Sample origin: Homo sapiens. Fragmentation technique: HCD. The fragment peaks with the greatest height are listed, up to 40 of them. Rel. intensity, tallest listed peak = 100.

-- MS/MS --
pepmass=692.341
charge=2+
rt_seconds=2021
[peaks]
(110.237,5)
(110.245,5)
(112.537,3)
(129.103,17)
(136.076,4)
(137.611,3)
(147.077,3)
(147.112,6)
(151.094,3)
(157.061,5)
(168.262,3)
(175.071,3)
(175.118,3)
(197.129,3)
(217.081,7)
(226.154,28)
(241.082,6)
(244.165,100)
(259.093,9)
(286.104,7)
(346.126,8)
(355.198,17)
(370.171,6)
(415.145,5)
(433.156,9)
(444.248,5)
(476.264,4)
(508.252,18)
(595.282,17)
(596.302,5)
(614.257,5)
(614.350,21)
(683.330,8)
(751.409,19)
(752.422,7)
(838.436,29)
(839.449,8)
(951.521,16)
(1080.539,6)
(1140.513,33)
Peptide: SSEELSHGLAEPK
Confidence in the match: confident, 99%
Close rivals: none close
Formula: C58H94N16O23
Theoretical neutral mass: 1382.6678 Da
Precursor neutral mass: 1382.667 Da
Peak labels: y2 244.165; b11 1140.513; y8 838.436; y2-18 226.154; y6 614.350; y7 751.409; y3-18 355.198; y1-18 129.103; y9 951.521; b4 433.156; internal EE 259.093; internal SEE 346.126; precursor-18^2+ 683.330; b3-18 286.104; internal SE 217.081; internal EE-18 241.082; y1 147.112; y4 444.248; y11-18^2+ 596.302; b2-18 157.061; b4-18 415.145; y9^2+ 476.264; a2 147.077; b2 175.071